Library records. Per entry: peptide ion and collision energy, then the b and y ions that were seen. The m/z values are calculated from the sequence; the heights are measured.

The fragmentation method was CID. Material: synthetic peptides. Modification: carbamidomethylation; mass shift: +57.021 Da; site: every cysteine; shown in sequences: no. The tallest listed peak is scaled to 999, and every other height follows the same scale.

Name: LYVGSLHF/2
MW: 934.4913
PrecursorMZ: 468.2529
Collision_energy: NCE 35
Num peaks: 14
166.086 30 y1
277.155 519 b2
303.145 20 y2
330.179 20 y6²⁺
376.223 160 b3
385.713 40 b7²⁺
411.711 10 y7²⁺
416.229 20 y3
433.245 20 b4
503.261 30 y4
560.283 350 y5
659.351 999 y6
770.420 40 b7
822.414 30 y7

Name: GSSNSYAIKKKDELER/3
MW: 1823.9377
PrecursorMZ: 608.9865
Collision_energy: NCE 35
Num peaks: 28
175.119 20 y1
304.162 10 y2
346.136 20 b4
395.209 110 y6²⁺
417.246 70 y3
433.168 20 b5
459.256 100 y7²⁺
518.775 20 b10²⁺
523.304 200 y8²⁺
546.288 230 y4
579.846 180 y9²⁺
582.822 230 b11²⁺
615.364 100 y10²⁺
640.336 80 b12²⁺
661.315 330 y5
696.896 340 y11²⁺
704.857 50 b13²⁺
740.412 829 y12²⁺
761.399 20 b14²⁺
780.352 30 b8
789.410 290 y6
797.433 519 y13²⁺
825.920 210 b15²⁺
840.949 999 y14²⁺
908.447 10 b9
917.505 80 y7
1036.542 50 b10
1045.600 20 y8

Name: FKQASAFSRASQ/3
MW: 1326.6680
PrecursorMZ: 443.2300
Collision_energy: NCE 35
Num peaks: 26
147.076 219 y1
234.108 68 y2
274.643 68 y5²⁺
276.171 68 b2
281.653 110 b5²⁺
305.146 55 y3
317.171 260 b6²⁺
348.177 712 y6²⁺
383.696 110 y7²⁺
390.706 315 b7²⁺
404.229 68 b3
434.222 465 b8²⁺
461.247 110 y4
462.730 14 y9²⁺
475.266 82 b4
512.272 205 b9²⁺
526.760 82 y10²⁺
547.791 178 b10²⁺
548.279 985 y5
562.298 96 b5
590.807 110 y11²⁺
591.307 999 b11²⁺
633.336 301 b6
695.347 260 y6
766.384 55 y7
780.404 27 b7